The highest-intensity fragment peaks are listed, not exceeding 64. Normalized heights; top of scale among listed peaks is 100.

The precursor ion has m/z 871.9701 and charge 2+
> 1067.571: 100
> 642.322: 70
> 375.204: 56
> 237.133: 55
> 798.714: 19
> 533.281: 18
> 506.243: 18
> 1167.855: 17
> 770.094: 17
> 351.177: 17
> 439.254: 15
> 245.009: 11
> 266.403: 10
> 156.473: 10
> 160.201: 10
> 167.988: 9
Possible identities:
* VHNLITDFLALMPMK 90%
PTMs: none
Molecular formula: C80H131N19O20S2
Error: -0.2 ppm
Explained intensity: 36%
Bonds covered: 5 of 14
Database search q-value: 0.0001
Source protein: Nuclear pore complex protein Nup205 (NUP205, Q92621)
Organism: Homo sapiens
Order not shown by the fragments: V1-H2, L4-T6, D7-L11, P13-K15
Peaks accounted for: 237.133: b2+; 351.177: b3+; 375.204: y3+; 506.243: y4+; 533.281: y9++

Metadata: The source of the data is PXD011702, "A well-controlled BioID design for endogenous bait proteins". Organism: Homo sapiens. The sample: strain: HCT116; material: cells; treatment: doxorubicin and biotin; dose: doxorubicin 1 µM; biotin 50 µM; time: 24 h; medium: McCoy's 5A with dialyzed FBS; extract: streptavidin enrichment of biotinylated proteins. The protease used was trypsin. Which instrument? Q Exactive. Fragment peaks have been charge-reduced to 1+ wherever their charge could be determined.